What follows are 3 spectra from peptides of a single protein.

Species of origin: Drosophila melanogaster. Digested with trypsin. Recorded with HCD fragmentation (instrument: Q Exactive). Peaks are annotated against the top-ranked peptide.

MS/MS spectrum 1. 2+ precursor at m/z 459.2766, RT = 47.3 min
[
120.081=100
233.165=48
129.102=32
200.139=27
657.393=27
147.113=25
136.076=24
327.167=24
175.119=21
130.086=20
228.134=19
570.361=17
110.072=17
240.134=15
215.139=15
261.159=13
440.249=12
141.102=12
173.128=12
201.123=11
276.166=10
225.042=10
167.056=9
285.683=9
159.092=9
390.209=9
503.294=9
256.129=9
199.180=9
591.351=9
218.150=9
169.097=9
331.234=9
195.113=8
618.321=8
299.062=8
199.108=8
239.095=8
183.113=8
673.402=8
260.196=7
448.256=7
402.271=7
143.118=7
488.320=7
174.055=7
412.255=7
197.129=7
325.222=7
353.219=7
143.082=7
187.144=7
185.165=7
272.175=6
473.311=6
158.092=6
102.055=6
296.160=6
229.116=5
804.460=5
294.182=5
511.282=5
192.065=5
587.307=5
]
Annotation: 120.081 -> Imm-F, 129.102 -> y1-H2O, 130.086 -> y1-NH3, 147.113 -> y1, 200.139 -> y2-H2O, 201.123 -> y2-NH3, 218.150 -> y2, 233.165 -> a2, 240.134 -> int PAA, 256.129 -> int SPA, 261.159 -> b2, 285.683 -> y6++, 327.167 -> int SPAA, 331.234 -> y3, 353.219 -> int PAAI, 402.271 -> y4, 473.311 -> y5, 570.361 -> y6, 657.393 -> y7, 804.460 -> y8
Best candidate: LFSPAAIAK
Assignment confidence: 99%

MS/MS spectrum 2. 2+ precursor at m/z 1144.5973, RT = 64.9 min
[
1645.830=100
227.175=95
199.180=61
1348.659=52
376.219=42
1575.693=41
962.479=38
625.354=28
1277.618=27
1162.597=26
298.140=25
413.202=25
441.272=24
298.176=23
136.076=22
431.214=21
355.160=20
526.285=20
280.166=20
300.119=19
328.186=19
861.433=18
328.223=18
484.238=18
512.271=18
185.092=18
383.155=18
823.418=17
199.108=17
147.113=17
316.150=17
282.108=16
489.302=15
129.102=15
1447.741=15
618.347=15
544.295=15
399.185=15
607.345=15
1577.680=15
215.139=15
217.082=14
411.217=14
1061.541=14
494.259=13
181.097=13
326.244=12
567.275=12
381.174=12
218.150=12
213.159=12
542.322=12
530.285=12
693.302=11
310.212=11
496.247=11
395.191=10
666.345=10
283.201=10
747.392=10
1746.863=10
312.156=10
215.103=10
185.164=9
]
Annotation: 129.102 -> y1-H2O, 147.113 -> y1, 181.097 -> int TP-H2O, 185.164 -> int LV-CO, 199.108 -> int TP, 199.180 -> a2, 213.159 -> int LV, 215.103 -> int VD, 217.082 -> int DT, 218.150 -> y2, 227.175 -> b2, 280.166 -> int PTV-H2O, 298.140 -> int VDT-H2O, 298.176 -> int PTV, 316.150 -> int VDT, 326.244 -> b3, 328.186 -> int LVD, 376.219 -> y4, 441.272 -> b4, 484.238 -> int PTVAD, 489.302 -> y5, 542.322 -> b5, 618.347 -> y6, 625.354 -> b6-H2O, 747.392 -> y7, 823.418 -> y16++, 861.433 -> y8, 962.479 -> y9, 1061.541 -> y10, 1162.597 -> y11, 1277.618 -> y12, 1348.659 -> y13, 1447.741 -> y14, 1645.830 -> y16, 1746.863 -> y17
Best candidate: LLVDTTPTVADTVTNEEISAAK
Assignment confidence: 99%

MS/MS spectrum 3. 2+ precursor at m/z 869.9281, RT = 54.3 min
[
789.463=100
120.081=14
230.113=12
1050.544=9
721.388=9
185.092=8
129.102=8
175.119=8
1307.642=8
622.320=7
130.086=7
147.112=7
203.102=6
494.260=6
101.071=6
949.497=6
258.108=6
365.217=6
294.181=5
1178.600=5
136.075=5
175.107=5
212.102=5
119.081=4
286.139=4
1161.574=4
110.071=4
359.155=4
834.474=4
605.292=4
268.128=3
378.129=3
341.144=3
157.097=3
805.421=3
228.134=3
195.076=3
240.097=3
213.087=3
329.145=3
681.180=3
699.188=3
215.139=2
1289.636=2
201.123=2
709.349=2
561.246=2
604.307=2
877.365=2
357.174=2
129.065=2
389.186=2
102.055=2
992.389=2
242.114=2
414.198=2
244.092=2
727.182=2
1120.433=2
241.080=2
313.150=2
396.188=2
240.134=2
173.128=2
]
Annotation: 101.071 -> Imm-Q, 102.055 -> Imm-E, 120.081 -> Imm-F, 129.102 -> y1-H2O, 130.086 -> y1-NH3, 147.112 -> y1, 175.107 -> a2, 185.092 -> b2-H2O, 203.102 -> b2, 286.139 -> b3-H2O, 294.181 -> y2, 329.145 -> int QEA, 341.144 -> int TQE-H2O, 357.174 -> int VQE, 359.155 -> int TQE, 365.217 -> y3, 414.198 -> b4-H2O, 494.260 -> y4, 561.246 -> b5, 604.307 -> y5-H2O, 605.292 -> y5-NH3, 622.320 -> y5, 709.349 -> y12-H2O++, 721.388 -> y6, 834.474 -> y7, 949.497 -> y8, 1050.544 -> y9, 1161.574 -> y10-NH3, 1178.600 -> y10, 1289.636 -> y11-H2O, 1307.642 -> y11
Best candidate: TTTQEQTDIVQEAFK
Assignment confidence: 99%

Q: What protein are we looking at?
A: Methionine--tRNA ligase, cytoplasmic (MetRS, A1ZBE9).

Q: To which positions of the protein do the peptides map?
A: LFSPAAIAK (55-63), LLVDTTPTVADTVTNEEISAAK (209-230), TTTQEQTDIVQEAFK (347-361).

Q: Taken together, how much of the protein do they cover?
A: 5% of the sequence (46 out of 1022 residues).